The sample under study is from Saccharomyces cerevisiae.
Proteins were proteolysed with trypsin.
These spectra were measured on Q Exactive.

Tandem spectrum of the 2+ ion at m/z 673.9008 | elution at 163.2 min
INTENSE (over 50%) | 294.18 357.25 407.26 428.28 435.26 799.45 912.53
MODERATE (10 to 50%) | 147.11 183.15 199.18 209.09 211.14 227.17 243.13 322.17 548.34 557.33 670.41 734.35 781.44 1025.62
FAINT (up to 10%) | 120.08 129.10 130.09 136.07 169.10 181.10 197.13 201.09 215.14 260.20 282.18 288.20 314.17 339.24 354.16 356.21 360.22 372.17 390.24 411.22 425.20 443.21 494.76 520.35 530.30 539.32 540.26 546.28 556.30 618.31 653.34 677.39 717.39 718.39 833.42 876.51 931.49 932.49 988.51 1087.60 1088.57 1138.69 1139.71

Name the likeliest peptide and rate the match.
(pyro)-QPILLELEAPIK [very strong, 99%]

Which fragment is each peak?
129.10 y1-18
130.09 y1-17
147.11 y1
169.10 int. AP
181.10 a2
183.15 int. PI-28
199.18 int. IL-28
201.09 int. EA
209.09 b2
211.14 int. PI
215.14 int. LE-28
227.17 int. IL
243.13 int. LE
260.20 y2
282.18 int. API
294.18 a3
314.17 int. LEA
322.17 b3
339.24 y3-18
354.16 int. ELE-18
356.21 int. LLE
357.25 y3
372.17 int. ELE
407.26 a4
411.22 int. LEAP
428.28 y4
435.26 b4
443.21 int. ELEA
520.35 a5
539.32 y5-18
548.34 b5
557.33 y5
670.41 y6
781.44 y7-18
799.45 y7
912.53 y8
1025.62 y9
1087.60 b10

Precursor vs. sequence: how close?
The theoretical value, m/z 673.9001, yields a relative error of +1.0 ppm.

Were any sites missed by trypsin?
Zero missed sites.

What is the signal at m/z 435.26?
The m/z 435.26 peak is b4, meaning the first 4 residues (QPIL), charge 1+.